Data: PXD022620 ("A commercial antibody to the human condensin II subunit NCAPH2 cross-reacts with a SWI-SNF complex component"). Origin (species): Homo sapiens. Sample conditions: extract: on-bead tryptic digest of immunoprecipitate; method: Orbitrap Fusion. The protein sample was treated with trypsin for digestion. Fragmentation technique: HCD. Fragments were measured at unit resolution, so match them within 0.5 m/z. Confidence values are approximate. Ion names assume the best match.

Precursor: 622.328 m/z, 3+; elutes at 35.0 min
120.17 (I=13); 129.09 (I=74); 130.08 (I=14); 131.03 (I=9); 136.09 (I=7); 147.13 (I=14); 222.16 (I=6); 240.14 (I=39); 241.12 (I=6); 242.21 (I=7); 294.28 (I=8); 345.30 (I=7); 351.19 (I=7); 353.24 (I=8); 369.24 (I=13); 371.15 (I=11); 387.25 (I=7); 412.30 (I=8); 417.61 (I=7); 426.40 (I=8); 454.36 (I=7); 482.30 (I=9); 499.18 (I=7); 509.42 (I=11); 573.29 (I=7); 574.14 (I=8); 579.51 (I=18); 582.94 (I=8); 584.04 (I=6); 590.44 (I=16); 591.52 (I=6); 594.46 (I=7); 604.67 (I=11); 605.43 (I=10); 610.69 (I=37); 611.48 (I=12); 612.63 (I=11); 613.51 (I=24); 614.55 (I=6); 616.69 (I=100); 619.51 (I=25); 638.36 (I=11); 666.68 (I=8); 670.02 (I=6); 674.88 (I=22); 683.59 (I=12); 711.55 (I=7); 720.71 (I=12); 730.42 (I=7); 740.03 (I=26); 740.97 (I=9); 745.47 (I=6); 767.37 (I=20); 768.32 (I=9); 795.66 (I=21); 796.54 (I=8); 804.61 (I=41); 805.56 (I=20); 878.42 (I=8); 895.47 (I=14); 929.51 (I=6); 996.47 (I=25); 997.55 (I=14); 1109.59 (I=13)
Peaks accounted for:
120.17 → immonium F
129.09 → y1-H2O
147.13 → y1
240.14 → b2-H2O
294.28 → y2
369.24 → b3-H2O
387.25 → b3
426.40 → b7-H2O 2+
482.30 → b4-H2O
509.42 → y4
579.51 → y14 3+
616.69 → precursor-H2O 3+
619.51 → y10 2+
638.36 → y5
670.02 → b11-H2O 2+
683.59 → y11 2+
740.03 → y12 2+
767.37 → y6
768.32 → y6 iso1
795.66 → y13-H2O 2+
804.61 → y13 2+
878.42 → y7-NH3
895.47 → y7
996.47 → y8
997.55 → y8 iso1
1109.59 → y9
Possible peptides:
* EKELQKLTQEETNFK: near certain, 99%
Mods: none; Formula: C81H133N21O29; Theoretical neutral mass: 1863.9578 Da; Neutral mass: 1863.962 Da; Stretches of unproven order: T12-N13